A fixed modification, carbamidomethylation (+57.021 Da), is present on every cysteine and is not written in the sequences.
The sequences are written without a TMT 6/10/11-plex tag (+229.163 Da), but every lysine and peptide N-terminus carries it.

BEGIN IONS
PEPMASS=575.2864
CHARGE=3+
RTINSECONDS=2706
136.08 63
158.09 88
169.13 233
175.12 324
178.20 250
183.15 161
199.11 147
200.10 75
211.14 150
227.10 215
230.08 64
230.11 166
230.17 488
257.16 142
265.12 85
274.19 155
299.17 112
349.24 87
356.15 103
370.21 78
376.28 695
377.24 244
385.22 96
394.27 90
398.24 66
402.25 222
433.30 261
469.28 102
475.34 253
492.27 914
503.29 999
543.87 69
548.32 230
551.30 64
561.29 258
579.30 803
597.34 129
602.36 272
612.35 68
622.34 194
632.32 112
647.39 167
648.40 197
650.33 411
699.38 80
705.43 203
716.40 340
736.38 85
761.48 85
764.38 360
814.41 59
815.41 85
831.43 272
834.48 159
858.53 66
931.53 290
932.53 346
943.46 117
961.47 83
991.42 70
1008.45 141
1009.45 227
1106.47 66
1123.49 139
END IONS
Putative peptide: FN[+0.9840]SANEDNVTQVR
P(correct): 0.99
Not ruled out: none found
Formula: C69[13C]4H115N20[15N]O27 | Measured neutral mass: 1722.837 Da | Order not fixed by the main ion series: none
Interpreted peaks: y1 (175.12), y2 (274.19), y3 (402.25), y4 (503.29), y5 (602.36), y6 (716.40), y7 (831.43), b1 (377.24), b2 (492.27), b3 (579.30), b4 (650.33), b5 (764.38), b7 (1008.45), y1-NH3 (158.09), y2-NH3 (257.16), y3-NH3 (385.22), y6-NH3 (699.38), y7-NH3 (814.41), b3-H2O (561.29), b4-H2O (632.32), b7-NH3 (991.42), a1 (349.24), a3 (551.30), a4 (622.34), a5 (736.38), int(DN) (230.08), int(TQ) (230.11), intact tag (230.17)

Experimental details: The sample under study is from Mus musculus. The sample: run type: fraction series; material: liver; genotype: Hlcs floxed; time: 24 h fasted; tmt mix: eGFP-injected control and iCre-injected Hlcs liver knockout; fraction: 11. The enzyme used for digestion was trypsin. The peptide ions were fragmented by HCD; the mass spectrometer was Orbitrap Fusion Lumos.